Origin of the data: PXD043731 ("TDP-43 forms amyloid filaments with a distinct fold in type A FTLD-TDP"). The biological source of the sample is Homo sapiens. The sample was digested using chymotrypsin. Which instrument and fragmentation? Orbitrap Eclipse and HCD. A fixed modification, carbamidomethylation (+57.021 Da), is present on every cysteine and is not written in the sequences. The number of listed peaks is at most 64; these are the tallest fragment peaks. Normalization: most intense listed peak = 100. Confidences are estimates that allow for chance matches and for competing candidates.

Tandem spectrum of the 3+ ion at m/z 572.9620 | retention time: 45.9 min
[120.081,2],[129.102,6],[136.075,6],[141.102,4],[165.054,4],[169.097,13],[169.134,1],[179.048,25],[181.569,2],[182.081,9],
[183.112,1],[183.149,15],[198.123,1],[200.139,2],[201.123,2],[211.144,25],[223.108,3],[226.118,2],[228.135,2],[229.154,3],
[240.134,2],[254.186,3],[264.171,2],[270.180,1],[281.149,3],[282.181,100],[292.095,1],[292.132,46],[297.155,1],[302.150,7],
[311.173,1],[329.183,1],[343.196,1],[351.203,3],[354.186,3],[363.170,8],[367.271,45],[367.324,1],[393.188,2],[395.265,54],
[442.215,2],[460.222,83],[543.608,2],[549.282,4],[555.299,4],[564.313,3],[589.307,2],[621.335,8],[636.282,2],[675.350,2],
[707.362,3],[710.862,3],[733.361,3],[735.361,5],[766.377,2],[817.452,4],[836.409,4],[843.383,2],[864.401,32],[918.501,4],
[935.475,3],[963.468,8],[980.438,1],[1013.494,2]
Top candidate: APQAAGKIHTDFEKGF (prob. 90%)
PTMs: none
Monoisotopic mass: 1715.8631 Da
Matched intensity: 7%
Cleavages seen: 8 of 15
Protein: Obg-like ATPase 1 (OLA1, Q9NTK5)
Position in protein: 327-342
Organism: Homo sapiens
Neutral mass: 1715.864 Da
Residues the ladder does not order: A5-I8, T10-E13, G15-F16
Annotation:
120.08,immonium F
141.10,a2
169.10,b2
223.11,y2
297.16,b3
351.20,y3
549.28,y15^3
675.35,y12^2
710.86,y13^2
766.38,y14-NH3^2
843.38,y7
980.44,y8